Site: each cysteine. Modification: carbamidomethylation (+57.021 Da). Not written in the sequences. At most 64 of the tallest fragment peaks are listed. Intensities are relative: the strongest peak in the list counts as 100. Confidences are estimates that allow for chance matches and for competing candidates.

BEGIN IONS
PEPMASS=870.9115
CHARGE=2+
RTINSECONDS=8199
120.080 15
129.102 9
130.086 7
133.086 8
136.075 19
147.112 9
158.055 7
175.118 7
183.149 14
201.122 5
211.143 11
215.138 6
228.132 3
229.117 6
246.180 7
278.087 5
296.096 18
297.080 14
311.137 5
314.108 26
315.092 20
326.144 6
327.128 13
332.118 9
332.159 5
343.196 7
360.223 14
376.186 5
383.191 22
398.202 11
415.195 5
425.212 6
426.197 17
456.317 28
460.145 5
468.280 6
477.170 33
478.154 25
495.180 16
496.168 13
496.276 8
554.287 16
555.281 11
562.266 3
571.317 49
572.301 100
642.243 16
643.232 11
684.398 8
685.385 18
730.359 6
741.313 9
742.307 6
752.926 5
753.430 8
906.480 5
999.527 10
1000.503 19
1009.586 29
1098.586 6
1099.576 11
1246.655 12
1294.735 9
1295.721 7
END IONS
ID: (carb)-NSSYFVEWIPN(deam)NVK (95%); (carb)-NSSYFVEWIPNN(deam)VK (5%)
The fragments leave the site open.
Formula: C80H113N19O25; Theoretical neutral mass: 1739.8155 Da; Precursor error: -4.0 ppm; Stretches of unproven order: E7-W8, P10-N11
Fragment matches for the first candidate:
  120.08 imm. F
  129.10 y1-H2O
  130.09 y1-NH3
  136.08 imm. Y
  147.11 y1
  158.06 b1
  183.15 internal IP-CO
  201.12 internal VE-CO
  211.14 internal IP
  229.12 internal VE
  246.18 y2
  311.14 internal YF
  314.11 b3-H2O
  315.09 b3-NH3
  327.13 internal PN(deam)N
  332.12 b3
  343.20 y3-NH3
  360.22 y3
  376.19 internal FVE
  415.20 internal VEW
  426.20 internal PN(deam)NV
  477.17 b4-H2O
  478.15 b4-NH3
  495.18 b4
  555.28 y5-NH3
  562.27 internal FVEW
  572.30 y5
  642.24 b5
  685.39 y6
  741.31 b6
  1000.50 y8
  1099.58 y9
  1246.66 y10

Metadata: The specimen is from Homo sapiens. Recorded for this sample: run type: fraction series; strain: HEK293; material: cells; dose: 1 mg peptide; fraction: 01. The peptides result from digestion with trypsin. Fragmented using HCD.